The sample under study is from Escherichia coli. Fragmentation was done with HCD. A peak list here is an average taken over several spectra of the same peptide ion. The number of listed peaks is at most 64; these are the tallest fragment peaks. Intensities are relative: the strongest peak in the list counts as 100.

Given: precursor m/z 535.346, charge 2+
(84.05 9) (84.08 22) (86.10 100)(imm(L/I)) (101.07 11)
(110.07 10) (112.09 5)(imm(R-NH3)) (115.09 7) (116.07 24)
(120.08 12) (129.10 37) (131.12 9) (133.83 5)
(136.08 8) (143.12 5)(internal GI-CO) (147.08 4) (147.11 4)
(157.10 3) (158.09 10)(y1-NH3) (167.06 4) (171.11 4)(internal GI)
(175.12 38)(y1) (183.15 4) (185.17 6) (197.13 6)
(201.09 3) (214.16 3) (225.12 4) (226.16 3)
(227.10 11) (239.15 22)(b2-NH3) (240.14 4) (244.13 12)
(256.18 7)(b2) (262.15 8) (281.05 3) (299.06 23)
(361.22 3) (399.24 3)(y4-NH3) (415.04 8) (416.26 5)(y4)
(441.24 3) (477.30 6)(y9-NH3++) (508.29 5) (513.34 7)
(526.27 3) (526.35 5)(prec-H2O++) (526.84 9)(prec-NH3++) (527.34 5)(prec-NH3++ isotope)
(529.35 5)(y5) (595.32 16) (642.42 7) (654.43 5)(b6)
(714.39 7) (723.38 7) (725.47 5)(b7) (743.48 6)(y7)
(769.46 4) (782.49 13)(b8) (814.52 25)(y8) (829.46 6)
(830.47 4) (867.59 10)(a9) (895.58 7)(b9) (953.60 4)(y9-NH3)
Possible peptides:
  VRATLLAGIR - 0.99
Mods: none
Molecular formula: C47H88N16O12
Matched intensity: 47%
From protein: High frequency lysogenization protein HflD (hflD, P25746)
Position in protein: 167-176